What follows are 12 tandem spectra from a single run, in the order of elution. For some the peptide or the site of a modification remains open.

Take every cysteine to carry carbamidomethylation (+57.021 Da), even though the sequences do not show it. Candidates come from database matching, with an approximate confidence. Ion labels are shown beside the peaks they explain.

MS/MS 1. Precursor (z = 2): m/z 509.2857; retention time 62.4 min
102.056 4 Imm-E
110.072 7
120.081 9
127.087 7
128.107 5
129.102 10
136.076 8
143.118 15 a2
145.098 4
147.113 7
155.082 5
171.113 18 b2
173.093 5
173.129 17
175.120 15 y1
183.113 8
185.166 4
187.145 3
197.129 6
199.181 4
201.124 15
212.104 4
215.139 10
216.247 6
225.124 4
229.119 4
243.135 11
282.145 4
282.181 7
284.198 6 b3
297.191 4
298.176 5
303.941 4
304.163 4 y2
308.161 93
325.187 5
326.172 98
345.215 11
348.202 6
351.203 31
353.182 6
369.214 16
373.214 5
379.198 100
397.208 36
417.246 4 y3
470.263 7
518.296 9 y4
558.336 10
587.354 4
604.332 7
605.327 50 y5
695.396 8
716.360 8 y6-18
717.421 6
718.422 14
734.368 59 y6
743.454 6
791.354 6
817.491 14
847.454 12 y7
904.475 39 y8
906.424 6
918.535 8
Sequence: LGIESTLER
How sure: 0.99
Alternatives: none close

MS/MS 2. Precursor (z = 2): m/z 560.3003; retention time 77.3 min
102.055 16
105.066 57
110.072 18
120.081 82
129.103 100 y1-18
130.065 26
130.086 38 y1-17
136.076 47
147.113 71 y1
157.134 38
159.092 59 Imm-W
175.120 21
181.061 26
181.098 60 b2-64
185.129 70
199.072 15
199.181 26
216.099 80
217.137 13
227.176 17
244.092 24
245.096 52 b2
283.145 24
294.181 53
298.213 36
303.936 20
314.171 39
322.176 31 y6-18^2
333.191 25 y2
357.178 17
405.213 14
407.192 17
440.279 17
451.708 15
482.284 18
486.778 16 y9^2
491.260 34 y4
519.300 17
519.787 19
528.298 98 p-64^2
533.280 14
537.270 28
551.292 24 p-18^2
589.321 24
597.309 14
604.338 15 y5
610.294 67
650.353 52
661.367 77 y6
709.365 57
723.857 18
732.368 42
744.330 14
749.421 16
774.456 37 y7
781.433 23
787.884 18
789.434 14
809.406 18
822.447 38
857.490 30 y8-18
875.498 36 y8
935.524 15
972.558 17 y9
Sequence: M(ox)PTLGLGTWK
How sure: 0.99
Alternatives: none close
Probably mixed in: QDLGSPEGIALDHLGR [z=3] - y1 = 175.120; b2 = 244.092; b3 = 357.178; y4 = 482.284; y5 = 597.309; y7 = 781.433

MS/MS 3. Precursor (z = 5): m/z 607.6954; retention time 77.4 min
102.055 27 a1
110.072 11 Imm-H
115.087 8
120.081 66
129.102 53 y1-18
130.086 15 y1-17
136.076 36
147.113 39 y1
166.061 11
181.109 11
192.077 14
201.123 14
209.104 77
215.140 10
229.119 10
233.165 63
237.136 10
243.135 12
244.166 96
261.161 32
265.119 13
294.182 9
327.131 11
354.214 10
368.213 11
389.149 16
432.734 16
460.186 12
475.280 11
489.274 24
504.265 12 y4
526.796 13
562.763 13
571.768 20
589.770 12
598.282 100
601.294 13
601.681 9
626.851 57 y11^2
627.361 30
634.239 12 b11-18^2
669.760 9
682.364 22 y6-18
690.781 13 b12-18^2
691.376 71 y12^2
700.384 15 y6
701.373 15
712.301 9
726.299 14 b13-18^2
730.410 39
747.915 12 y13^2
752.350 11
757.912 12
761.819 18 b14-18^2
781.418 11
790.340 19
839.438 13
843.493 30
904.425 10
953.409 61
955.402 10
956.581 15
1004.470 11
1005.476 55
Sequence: ESGDHEEEDKEIAALEGERPLPVEVEK
How sure: 0.60
Alternatives: none close

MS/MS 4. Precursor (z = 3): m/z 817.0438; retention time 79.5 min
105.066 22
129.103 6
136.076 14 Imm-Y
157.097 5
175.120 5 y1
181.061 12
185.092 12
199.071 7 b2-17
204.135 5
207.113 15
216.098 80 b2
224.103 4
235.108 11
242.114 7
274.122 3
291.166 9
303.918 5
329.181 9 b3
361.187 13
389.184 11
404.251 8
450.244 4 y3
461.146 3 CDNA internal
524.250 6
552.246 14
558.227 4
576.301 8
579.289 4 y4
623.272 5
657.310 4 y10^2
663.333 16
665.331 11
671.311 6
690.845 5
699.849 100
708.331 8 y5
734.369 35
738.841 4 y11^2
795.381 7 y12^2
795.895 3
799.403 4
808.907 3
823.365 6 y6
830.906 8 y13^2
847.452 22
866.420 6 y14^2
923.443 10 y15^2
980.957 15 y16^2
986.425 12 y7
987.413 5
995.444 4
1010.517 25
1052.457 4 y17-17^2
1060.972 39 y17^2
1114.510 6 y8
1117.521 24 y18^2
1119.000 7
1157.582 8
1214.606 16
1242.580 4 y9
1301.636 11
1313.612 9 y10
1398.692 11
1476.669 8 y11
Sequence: SQICDNAALYAQKYDEEFQR
How sure: 0.99
Alternatives: none close
Probably mixed in: YAPSGFYIASGDISGK [z=2] - y2 = 204.135; b2 = 235.108; y3 = 291.166; y4 = 404.251; y6 = 576.301; y7 = 663.333; y8 = 734.369; y9 = 847.452; y10 = 1010.517; y11 = 1157.582; y12 = 1214.606; y13 = 1301.636; y14 = 1398.692

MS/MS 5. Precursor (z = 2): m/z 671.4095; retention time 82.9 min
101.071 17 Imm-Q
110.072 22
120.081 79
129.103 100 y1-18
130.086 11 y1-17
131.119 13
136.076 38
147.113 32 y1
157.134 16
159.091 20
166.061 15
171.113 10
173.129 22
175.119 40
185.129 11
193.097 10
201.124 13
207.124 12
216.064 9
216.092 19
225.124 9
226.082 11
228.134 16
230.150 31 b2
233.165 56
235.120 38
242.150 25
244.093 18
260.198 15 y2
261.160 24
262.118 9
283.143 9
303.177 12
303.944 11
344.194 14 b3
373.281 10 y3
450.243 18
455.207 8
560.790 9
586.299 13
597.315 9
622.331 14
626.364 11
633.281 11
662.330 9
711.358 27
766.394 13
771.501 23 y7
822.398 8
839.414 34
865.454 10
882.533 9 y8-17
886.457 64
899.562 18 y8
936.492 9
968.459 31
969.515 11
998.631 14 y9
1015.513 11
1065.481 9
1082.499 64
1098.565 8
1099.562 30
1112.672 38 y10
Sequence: TKNVQGIIDILK
How sure: 0.99
Alternatives: none close

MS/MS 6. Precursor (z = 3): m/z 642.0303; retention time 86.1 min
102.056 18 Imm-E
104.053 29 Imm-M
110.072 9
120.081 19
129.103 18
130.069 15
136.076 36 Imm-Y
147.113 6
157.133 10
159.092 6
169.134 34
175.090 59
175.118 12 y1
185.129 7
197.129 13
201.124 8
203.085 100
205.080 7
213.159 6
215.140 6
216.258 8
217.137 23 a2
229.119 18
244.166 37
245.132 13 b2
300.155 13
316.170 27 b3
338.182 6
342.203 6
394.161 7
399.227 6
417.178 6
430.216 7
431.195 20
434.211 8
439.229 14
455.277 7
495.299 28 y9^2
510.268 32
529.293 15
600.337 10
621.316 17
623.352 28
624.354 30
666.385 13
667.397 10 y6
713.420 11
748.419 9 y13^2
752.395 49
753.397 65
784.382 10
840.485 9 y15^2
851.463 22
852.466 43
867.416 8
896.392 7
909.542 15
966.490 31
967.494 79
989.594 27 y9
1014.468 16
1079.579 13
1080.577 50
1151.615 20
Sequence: LMAITEYIPPKPAINPR
How sure: 0.90
Alternatives: none close
Probably mixed in: MALDVEIATYR [z=2] - b2 = 203.085; y2 = 338.182; b4 = 431.195; y3 = 439.229; y4 = 510.268; y5 = 623.352; y6 = 752.395; y7 = 851.463; y8 = 966.490; y9 = 1079.579

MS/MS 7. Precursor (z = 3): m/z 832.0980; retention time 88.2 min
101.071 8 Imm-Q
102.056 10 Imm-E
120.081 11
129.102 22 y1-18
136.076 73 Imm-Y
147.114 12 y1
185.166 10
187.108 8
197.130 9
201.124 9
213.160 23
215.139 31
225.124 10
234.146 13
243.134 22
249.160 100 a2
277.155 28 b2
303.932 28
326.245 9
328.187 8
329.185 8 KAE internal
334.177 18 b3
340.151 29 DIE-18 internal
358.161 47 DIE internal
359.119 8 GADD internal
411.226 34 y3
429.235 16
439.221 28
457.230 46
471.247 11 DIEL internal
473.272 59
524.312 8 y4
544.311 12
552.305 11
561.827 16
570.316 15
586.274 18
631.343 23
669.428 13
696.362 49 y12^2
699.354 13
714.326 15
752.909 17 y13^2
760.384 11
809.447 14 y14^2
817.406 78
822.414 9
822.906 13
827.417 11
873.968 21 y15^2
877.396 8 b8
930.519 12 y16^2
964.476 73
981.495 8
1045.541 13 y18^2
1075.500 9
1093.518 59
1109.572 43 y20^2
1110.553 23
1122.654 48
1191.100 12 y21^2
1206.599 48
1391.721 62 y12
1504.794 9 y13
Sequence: IYGADDIELLPEAQNKAEIYTK
How sure: 0.99
Alternatives: none close

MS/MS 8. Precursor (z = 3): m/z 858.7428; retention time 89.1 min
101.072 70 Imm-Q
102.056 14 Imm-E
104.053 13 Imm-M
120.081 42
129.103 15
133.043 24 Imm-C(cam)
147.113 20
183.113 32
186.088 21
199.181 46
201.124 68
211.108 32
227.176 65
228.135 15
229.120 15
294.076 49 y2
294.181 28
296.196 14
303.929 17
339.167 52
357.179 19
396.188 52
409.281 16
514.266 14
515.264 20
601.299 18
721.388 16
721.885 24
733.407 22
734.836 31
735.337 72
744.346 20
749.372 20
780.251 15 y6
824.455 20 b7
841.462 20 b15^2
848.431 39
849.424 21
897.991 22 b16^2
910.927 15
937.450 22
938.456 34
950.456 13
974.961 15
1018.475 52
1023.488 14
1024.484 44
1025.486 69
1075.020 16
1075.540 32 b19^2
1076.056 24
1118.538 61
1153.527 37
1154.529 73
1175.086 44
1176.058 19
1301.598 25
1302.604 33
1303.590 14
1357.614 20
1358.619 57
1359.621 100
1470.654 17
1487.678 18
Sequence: HKLQMSVPGILNPHEIPEEMCD
How sure: 0.60
Alternatives: none close

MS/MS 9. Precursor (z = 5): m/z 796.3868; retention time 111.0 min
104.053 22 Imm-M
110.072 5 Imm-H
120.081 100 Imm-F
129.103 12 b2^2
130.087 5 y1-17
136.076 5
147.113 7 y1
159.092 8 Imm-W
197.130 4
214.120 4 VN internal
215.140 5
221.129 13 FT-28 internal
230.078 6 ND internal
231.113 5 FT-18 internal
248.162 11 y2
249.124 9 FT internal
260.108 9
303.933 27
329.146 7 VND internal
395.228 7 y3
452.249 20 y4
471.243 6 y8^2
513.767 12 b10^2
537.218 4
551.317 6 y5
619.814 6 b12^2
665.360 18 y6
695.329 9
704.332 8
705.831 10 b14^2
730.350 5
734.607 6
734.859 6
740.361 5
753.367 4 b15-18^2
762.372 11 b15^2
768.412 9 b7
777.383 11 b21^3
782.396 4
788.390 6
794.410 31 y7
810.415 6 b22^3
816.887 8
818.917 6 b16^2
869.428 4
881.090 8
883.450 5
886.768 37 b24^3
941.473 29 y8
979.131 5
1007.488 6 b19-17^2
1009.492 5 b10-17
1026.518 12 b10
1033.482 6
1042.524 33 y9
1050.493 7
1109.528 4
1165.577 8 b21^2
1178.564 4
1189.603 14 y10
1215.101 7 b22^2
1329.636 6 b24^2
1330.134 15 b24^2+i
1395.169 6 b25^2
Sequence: KKPDLADGSNPDGDLLQEHWLVNDMFTFENVGFTK
How sure: 0.99
Alternatives: none close

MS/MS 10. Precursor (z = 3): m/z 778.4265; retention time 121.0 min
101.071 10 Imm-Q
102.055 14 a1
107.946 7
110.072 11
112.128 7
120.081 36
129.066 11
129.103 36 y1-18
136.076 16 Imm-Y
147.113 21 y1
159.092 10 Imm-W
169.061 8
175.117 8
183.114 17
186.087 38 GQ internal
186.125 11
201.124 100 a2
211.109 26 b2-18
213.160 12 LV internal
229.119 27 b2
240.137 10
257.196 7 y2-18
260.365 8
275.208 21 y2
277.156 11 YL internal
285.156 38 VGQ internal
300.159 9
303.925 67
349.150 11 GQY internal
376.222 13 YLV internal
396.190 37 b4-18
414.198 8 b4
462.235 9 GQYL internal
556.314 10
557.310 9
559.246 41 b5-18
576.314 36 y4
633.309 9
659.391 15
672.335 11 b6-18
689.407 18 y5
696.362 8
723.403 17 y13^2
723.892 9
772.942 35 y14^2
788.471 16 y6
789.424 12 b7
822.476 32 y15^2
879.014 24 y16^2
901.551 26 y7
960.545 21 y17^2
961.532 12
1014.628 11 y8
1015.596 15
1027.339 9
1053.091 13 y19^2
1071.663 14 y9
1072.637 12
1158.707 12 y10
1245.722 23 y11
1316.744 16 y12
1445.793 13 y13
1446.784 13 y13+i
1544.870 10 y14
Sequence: EVGQYLVVEASSGIIVIWDKK
How sure: 0.90
Alternatives: none close

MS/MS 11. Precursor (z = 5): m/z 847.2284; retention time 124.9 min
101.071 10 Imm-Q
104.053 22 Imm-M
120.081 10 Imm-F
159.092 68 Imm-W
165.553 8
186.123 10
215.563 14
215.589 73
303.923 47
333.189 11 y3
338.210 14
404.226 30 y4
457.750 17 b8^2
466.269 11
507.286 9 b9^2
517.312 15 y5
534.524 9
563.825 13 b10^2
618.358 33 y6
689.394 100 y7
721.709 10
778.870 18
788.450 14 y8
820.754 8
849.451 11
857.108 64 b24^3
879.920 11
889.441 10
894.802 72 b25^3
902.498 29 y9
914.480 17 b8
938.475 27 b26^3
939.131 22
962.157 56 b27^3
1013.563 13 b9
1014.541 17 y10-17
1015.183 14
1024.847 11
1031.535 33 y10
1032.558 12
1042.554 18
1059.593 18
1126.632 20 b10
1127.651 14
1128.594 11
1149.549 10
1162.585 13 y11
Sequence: TRVESVELVLPPHANHQGNTFGGQIMAWMENVATIAASR
How sure: 0.90
Alternatives: none close

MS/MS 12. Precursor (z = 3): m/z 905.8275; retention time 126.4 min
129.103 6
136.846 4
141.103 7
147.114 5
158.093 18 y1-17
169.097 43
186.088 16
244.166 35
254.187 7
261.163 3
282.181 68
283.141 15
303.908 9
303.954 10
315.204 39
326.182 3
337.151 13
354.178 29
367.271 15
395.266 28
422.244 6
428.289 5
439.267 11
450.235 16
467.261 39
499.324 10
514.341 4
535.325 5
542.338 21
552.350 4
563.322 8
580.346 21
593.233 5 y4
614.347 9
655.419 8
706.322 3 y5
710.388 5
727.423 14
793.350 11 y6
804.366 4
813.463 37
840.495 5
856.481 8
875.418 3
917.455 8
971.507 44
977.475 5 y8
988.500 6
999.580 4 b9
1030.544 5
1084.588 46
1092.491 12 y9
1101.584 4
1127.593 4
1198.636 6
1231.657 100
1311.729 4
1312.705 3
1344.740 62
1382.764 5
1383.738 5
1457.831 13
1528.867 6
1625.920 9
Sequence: LTKFPEIVAPLLTSIDAISLECER
How sure: 0.90
Alternatives: none close

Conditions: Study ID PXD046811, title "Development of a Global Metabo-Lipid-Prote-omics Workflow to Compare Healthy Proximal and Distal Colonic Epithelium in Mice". The sample under study is from Mus musculus. Sample details: genotype: wild type; health: healthy. Proteins were proteolysed with trypsin. The instrument was Q Exactive HF-X, and the fragmentation method was HCD.